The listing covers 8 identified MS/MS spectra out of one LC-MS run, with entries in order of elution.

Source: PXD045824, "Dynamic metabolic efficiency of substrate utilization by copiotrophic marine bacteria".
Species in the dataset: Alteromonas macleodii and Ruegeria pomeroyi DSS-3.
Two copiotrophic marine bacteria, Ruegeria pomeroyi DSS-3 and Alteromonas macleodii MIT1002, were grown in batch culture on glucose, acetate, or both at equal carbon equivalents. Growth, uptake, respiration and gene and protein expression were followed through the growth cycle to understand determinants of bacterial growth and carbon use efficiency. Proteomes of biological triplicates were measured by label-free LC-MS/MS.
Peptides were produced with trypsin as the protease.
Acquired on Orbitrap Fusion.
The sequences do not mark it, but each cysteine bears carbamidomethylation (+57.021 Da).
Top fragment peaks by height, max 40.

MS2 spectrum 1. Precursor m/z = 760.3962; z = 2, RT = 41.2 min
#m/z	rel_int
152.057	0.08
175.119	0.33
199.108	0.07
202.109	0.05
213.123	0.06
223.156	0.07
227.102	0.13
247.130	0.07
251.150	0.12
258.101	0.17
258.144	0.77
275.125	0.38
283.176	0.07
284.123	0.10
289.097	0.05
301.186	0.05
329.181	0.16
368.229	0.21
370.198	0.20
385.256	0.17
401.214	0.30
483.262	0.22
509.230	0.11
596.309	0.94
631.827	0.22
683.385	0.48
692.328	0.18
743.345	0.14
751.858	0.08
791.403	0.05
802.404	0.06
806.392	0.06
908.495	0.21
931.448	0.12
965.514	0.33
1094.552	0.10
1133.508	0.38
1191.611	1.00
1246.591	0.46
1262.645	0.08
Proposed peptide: SGLAPEGPQPGKPER, firm, 99%
Modified residues: none
Protein: 2,4-dienoyl-CoA reductase (fadH, Q5LMH7)
Residues: 542-556
Stretches of unproven order: S1-L3, P8-Q9, P10-K12, P13-E14
Peak assignments:
175.119 → y1
401.214 → y3
683.385 → y6
908.495 → y8
965.514 → y9
483.262 → y9^2
1094.552 → y10
1191.611 → y11
596.309 → y11^2
1262.645 → y12
631.827 → y12^2
258.144 → b3
329.181 → b4
301.186 → a4
199.108 → int. PE-CO
227.102 → int. PE
283.176 → int. PGK
284.123 → int. PEG
Likely co-fragmented peptide: HHLSDEALEENAR (2+, m/z 760.86): b2 275.125, y7 802.404, y8 931.448, y10 1133.508, y11 1246.591

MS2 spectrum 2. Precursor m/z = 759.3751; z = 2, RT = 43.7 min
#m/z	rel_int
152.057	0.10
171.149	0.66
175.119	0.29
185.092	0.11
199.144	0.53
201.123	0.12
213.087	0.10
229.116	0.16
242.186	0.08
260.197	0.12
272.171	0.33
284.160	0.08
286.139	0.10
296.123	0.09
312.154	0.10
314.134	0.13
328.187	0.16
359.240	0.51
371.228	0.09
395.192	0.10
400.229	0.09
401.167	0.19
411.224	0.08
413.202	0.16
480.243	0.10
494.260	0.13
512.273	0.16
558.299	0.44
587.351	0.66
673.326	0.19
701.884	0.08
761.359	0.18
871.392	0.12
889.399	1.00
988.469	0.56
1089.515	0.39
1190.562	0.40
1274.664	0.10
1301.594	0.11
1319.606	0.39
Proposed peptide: VVETTVESDSAQPR, firm, 99%
Modified residues: none
Protein: PAN domain protein (SPO0133, Q5LWT4)
Residues: 272-285
Stretches of unproven order: E7-S8, S10-A11
Peak assignments:
175.119 → y1
272.171 → y2
400.229 → y3
558.299 → y5
673.326 → y6
889.399 → y8
988.469 → y9
1089.515 → y10
1190.562 → y11
1319.606 → y12
199.144 → b2
328.187 → b3
871.392 → y8-H2O
1301.594 → y12-H2O
411.224 → b4-H2O
512.273 → b5-H2O
171.149 → a2
201.123 → int. TV
229.116 → int. VE

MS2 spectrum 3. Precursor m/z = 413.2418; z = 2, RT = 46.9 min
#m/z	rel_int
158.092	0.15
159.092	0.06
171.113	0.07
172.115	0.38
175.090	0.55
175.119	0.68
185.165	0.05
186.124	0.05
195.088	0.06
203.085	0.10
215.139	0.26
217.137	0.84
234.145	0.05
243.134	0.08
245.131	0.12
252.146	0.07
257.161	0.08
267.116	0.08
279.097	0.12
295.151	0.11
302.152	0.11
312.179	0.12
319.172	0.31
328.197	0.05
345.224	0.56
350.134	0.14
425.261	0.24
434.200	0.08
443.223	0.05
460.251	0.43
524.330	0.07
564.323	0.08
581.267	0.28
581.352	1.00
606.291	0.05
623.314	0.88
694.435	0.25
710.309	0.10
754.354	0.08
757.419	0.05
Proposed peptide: MLGVIHR, firm, 99%
Modified residues: none
Protein: NADH ubiquinone oxidoreductase, putative (SPO3772, Q5LLZ2)
Residues: 226-232
Stretches of unproven order: none
Peak assignments:
175.119 → y1
312.179 → y2
425.261 → y3
524.330 → y4
581.352 → y5
694.435 → y6
245.131 → b2
302.152 → b3
158.092 → y1-NH3
295.151 → y2-NH3
564.323 → y5-NH3
217.137 → a2
171.113 → int. LG
Likely co-fragmented peptide: AMYDAVR (2+, m/z 413.20): b2 203.085, y3 345.224, y4 460.251, y5 623.314, y6 754.354

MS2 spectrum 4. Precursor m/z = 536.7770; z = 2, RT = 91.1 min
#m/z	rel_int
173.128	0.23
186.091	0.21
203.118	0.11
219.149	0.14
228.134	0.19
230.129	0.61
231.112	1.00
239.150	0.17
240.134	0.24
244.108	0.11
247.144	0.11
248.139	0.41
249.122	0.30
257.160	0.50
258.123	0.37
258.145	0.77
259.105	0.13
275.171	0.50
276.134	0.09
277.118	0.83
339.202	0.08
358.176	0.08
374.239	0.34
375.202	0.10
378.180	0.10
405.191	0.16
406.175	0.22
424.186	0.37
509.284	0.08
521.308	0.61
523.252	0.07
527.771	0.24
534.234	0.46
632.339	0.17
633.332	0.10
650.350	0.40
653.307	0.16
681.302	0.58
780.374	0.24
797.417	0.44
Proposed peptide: QFFEFVQK, firm, 99%
Modified residues: none
Protein: Trigger factor (tig, Q5LR43)
Residues: 389-396
Stretches of unproven order: Q1-F2, Q7-K8
Peak assignments:
275.171 → y2
374.239 → y3
521.308 → y4
650.350 → y5
797.417 → y6
276.134 → b2
257.160 → y2-H2O
258.145 → y2-NH3
632.339 → y5-H2O
258.123 → b2-H2O
259.105 → b2-NH3
405.191 → b3-H2O
406.175 → b3-NH3
534.234 → b4-H2O
681.302 → b5-H2O
780.374 → b6-H2O
248.139 → a2
527.771 → precursor-H2O^2
219.149 → int. FV-CO
228.134 → int. VQ
247.144 → int. FV
249.122 → int. FE-CO
277.118 → int. FE
375.202 → int. FVQ
424.186 → int. FFE
523.252 → int. FEFV

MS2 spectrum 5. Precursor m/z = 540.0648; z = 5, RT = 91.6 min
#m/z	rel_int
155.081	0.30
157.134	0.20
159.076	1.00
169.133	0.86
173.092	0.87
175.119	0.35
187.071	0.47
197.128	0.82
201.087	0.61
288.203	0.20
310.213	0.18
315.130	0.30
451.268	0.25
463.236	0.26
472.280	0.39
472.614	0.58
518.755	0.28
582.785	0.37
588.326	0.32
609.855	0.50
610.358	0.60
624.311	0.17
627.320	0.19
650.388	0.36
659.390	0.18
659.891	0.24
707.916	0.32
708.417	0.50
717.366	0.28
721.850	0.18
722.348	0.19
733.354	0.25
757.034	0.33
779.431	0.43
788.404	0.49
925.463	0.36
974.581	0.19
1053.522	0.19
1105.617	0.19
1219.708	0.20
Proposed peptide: DAQLANDRVAAENFQQHAEHYLR, firm, 99%
Modified residues: none
Protein: DUF4167 domain-containing protein (SPO2459, Q5LQM9)
Residues: 78-100
Stretches of unproven order: D1-A2, N6-E12, N13-Q15
Peak assignments:
175.119 → y1
288.203 → y2
451.268 → y3
588.326 → y4
717.366 → y5
788.404 → y6
925.463 → y7
463.236 → y7^2
1053.522 → y8
721.850 → y11^2
733.354 → y18^3
757.034 → y19^3
187.071 → b2
315.130 → b3
582.785 → y9-NH3^2
159.076 → a2
722.348 → y11^2+i

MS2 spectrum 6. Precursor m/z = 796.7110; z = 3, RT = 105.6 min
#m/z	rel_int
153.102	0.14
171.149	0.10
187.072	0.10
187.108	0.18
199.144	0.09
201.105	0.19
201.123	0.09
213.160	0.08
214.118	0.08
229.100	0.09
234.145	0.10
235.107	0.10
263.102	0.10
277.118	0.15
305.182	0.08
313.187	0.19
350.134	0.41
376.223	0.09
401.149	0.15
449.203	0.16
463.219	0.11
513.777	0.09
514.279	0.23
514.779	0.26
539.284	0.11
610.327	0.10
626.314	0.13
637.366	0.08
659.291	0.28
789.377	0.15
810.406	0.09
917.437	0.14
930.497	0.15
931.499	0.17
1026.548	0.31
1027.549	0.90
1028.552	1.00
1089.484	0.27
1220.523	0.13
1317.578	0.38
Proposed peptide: VVNVGSVMGEVPMGDGAYSYAASK, firm, 99%
Modified residues: none
Protein: Oxidoreductase, short chain dehydrogenase/reductase family (SPO1966, Q5LS04)
Residues: 148-171
Stretches of unproven order: V4-V11, G14-D15, G16-A17, S23-K24
Peak assignments:
234.145 → y2
305.182 → y3
376.223 → y4
539.284 → y5
626.314 → y6
789.377 → y7
917.437 → y9
1089.484 → y11
1220.523 → y12
1317.578 → y13
659.291 → y13^2
199.144 → b2
313.187 → b3
637.366 → b7-H2O
171.149 → a2
401.149 → int. PMGD

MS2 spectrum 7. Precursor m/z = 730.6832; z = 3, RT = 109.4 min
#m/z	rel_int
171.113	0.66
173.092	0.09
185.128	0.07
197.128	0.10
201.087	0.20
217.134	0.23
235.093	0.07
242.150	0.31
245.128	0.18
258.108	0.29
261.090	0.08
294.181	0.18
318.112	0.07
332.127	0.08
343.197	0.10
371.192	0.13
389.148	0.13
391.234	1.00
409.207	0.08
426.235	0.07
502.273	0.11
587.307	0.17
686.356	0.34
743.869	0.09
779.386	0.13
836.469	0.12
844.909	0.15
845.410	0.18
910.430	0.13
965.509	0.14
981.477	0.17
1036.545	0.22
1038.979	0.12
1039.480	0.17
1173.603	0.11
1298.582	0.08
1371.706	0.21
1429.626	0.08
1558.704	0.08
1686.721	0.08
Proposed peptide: IGAEMMADPTHAEGFLQPFK, firm, 99%
Modified residues: none
Protein: Mechanosensitive ion channel family protein (SPO1871, Q5LS97)
Residues: 649-668
Stretches of unproven order: P9-T10, G14-Q17, F19-K20
Peak assignments:
294.181 → y2
391.234 → y3
836.469 → y7
965.509 → y8
1036.545 → y9
1173.603 → y10
587.307 → y10^2
1371.706 → y12
686.356 → y12^2
743.869 → y13^2
779.386 → y14^2
844.909 → y15^2
910.430 → y16^2
1038.979 → y19^2
171.113 → b2
242.150 → b3
371.192 → b4
343.197 → a4
173.092 → int. AE-CO
201.087 → int. AE
217.134 → int. PF-CO
245.128 → int. PF
258.108 → int. GAE
261.090 → int. EM
318.112 → int. MAD
332.127 → int. AEM
389.148 → int. GAEM
845.410 → y15^2+i
1039.480 → y19^2+i

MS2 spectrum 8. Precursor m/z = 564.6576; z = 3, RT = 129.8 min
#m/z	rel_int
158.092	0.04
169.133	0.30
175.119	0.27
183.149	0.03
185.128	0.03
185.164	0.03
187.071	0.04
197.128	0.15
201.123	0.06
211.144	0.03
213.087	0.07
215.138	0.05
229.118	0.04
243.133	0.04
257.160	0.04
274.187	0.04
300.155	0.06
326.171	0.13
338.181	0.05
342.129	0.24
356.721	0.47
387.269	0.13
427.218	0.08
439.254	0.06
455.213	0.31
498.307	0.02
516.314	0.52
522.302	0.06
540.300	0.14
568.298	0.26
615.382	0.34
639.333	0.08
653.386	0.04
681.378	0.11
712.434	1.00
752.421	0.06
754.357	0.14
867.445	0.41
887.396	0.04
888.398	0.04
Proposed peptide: IPDEILADIPVELVR, firm, 99%
Modified residues: none
Protein: Lipoprotein (SPO0504, Q5LW39)
Residues: 96-110
Stretches of unproven order: I1-P2
Peak assignments:
175.119 → y1
274.187 → y2
387.269 → y3
516.314 → y4
615.382 → y5
712.434 → y6
356.721 → y6^2
211.144 → b2
326.171 → b3
455.213 → b4
568.298 → b5
681.378 → b6
752.421 → b7
867.445 → b8
158.092 → y1-NH3
257.160 → y2-NH3
498.307 → y4-H2O
183.149 → a2
427.218 → a4
540.300 → a5
653.386 → a6
169.133 → int. PV-CO
185.128 → int. LA
187.071 → int. AD
197.128 → int. PV
201.123 → int. DI-CO
213.087 → int. PD
215.138 → int. EI-CO
229.118 → int. DI
243.133 → int. EI
300.155 → int. LAD
342.129 → int. PDE
439.254 → int. IPVE
639.333 → int. PDEILA